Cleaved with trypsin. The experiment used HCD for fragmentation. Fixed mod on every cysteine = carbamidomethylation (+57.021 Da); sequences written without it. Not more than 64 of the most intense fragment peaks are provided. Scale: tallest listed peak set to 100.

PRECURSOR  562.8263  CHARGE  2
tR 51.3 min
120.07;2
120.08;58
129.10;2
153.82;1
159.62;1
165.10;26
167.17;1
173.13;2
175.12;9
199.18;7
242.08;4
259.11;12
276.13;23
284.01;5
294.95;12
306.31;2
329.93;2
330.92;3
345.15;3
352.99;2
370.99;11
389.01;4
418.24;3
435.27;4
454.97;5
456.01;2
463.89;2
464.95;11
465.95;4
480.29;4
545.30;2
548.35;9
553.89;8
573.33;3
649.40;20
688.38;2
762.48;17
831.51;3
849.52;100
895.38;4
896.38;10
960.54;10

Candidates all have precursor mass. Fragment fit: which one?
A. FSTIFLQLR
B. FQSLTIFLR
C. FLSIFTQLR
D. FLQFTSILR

Result: B, FQSLTIFLR. Matched b and y ions per candidate: 1 for A, 7 for B, 1 for C and 1 for D.

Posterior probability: 0.99
Fragment assignments: 120.08 F immonium; 175.12 y1; 259.11 b2-NH3; 276.13 b2; 345.15 b3-H2O; 418.24 y3-NH3; 435.27 y3; 480.29 y8-H2O++; 548.35 y4; 649.40 y5; 762.48 y6; 831.51 y7-H2O; 849.52 y7; 960.54 y8-NH3